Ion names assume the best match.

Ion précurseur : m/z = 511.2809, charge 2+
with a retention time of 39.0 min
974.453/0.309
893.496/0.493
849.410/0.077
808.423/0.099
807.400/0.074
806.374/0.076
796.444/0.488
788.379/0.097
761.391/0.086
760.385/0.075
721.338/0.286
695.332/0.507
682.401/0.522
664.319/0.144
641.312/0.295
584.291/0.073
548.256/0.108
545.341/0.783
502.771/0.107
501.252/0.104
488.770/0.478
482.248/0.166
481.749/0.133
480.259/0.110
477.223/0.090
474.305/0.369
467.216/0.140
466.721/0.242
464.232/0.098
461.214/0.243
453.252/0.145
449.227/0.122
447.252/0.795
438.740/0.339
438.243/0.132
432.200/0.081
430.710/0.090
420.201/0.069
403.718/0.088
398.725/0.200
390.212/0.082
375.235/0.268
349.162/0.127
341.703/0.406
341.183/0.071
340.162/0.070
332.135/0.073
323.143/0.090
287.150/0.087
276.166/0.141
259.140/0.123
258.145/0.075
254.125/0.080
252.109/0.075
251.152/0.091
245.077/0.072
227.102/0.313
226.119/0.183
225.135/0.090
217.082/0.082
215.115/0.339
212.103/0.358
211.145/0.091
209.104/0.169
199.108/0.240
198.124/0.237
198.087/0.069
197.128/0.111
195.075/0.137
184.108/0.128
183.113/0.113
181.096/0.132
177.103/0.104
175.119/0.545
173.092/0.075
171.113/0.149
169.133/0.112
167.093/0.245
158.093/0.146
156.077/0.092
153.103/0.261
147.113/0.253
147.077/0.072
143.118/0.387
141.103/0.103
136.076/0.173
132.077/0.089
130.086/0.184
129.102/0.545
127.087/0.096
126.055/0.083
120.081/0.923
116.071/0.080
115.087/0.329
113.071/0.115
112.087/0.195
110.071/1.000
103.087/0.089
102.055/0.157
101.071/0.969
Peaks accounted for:
  110.071 imm H
  101.071 a1
  447.252 y8 2+
  545.341 y5
  175.119 y1
  682.401 y6
  893.496 y8
  796.444 y7
  341.703 y6 2+
  143.118 int. AV-CO
  474.305 y4
  212.103 int. PN
  438.740 y8-NH3 2+
  375.235 y3
  198.124 a2
  398.725 y7 2+
  112.087 imm R-NH3
  226.119 b2
  209.104 int. HA
  171.113 int. AV
  158.093 y1-NH3
  276.166 y2
  438.243 y8-H2O 2+
  184.108 int. PN-CO
  349.162 int. PNH
  259.140 y2-NH3
  449.227 a4
  548.256 b5
  502.771 parent-NH3 2+
  477.223 b4
  390.212 y7-NH3 2+
  252.109 int. NH
  340.162 b3
  420.201 int. PNHA
Rank 1: (cam)-APNHAVVTR
Confidence: 0.90
Monoisotopic mass: 1020.5465 Da
Mass error: +0.8 ppm
Intensity explained: 49%
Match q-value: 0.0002
Observed mass: 1020.547 Da
Order not fixed by the main ion series: none

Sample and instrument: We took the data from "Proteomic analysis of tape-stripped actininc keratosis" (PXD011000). The origin of the sample is Homo sapiens. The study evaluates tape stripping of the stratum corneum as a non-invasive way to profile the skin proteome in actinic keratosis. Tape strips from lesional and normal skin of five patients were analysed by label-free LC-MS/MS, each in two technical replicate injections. The sample: material: skin stratum corneum (tape strip); clinical group: actinic keratosis lesion. Cleaved with trypsin. Note that the data were acquired on Q Exactive with HCD fragmentation.